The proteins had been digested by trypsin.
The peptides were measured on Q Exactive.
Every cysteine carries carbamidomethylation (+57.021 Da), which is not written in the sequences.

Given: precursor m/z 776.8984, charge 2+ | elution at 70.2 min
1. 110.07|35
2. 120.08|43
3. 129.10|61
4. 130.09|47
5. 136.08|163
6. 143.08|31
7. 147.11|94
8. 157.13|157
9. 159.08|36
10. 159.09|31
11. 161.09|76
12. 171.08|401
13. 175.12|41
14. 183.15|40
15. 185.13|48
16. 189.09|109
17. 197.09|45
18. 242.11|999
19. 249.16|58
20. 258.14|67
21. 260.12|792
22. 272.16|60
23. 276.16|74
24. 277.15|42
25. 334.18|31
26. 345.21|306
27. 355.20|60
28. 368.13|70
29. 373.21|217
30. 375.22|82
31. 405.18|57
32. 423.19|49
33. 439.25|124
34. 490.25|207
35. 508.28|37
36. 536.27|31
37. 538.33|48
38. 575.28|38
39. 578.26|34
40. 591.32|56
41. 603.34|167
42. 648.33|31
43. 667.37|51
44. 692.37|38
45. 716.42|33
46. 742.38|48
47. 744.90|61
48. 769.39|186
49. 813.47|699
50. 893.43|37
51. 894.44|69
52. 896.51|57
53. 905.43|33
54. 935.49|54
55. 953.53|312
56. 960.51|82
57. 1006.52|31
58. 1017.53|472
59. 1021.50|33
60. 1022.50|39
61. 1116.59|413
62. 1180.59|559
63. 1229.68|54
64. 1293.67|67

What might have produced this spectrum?
- TSAIYGM[+15.9949]PILDVEK - 0.99

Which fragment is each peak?
129.10: y1-H2O
130.09: y1-NH3
136.08: immonium Y
147.11: y1
157.13: internal AI-CO
159.08: internal SA
161.09: a2
171.08: b2-H2O
185.13: internal AI
189.09: b2
242.11: b3-H2O
249.16: internal IY-CO
258.14: y2-H2O
260.12: b3
272.16: internal SAI
276.16: y2
277.15: internal IY
334.18: internal IYG
345.21: a4
355.20: b4-H2O
368.13: internal YGM[+15.9949]
373.21: b4
375.22: y3
439.25: internal PILD
490.25: y4
508.28: a5
536.27: b5
538.33: internal PILDV
575.28: b6-H2O
603.34: y5
667.37: internal PILDVE
716.42: y6
744.90: precursor-CH4SO 2+
813.47: y7
896.51: y8-CH4SO
953.53: y9-CH4SO
960.51: y8
1017.53: y9
1116.59: y10-CH4SO
1180.59: y10
1229.68: y11-CH4SO
1293.67: y11

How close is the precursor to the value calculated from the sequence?
Calc. m/z 776.9000, error -2.1 ppm.

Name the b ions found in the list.
b2, b3, b4 and b5.

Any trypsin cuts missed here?
None.

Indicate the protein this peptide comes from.
NAD(P) transhydrogenase subunit beta (F7D13_11045, A0ABX6EJF4, Methylocystis rosea), residues 404 to 417; it is shared, with other genes numbering 1.